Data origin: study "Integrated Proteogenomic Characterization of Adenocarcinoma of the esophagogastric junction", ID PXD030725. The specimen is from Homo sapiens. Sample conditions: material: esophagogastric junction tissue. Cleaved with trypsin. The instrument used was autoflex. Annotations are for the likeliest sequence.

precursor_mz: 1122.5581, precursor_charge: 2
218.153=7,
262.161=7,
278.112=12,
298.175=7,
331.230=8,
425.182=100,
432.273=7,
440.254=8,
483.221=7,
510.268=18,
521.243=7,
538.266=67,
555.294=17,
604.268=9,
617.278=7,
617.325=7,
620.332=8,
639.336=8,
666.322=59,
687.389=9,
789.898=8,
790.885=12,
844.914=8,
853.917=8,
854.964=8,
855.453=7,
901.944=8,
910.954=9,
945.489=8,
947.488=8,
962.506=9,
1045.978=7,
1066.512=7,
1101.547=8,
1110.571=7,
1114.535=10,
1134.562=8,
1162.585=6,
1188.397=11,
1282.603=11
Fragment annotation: y(2) +AK at 218.153 | y(3) +I at 331.230 | y(6) +GMT at 620.332 | y(9) +VQD at 962.506 | y(11) +GD at 1134.562 | y(15)^2 at 789.898 | y(16)^2 +Q at 853.917 | b(2) +[Carbamidomethyl]-GY at 278.112 | b(3) +F at 425.182 | b(4) +I at 538.266 | b(5) +Q at 666.322 | b(9) at 1110.571 | b(11) +GD at 1282.603 | y(16)-H2O^2 at 844.914 | y(17)-NH3^2 at 901.944 | b(8)-H2O at 945.489 | a(4) at 510.268 | int PTV at 298.175
Plausible peptides:
1. [Carbamidomethyl]-GYFIQPTVFGDVQDGMTIAK, probability 40%
Measured neutral mass: 2243.102 Da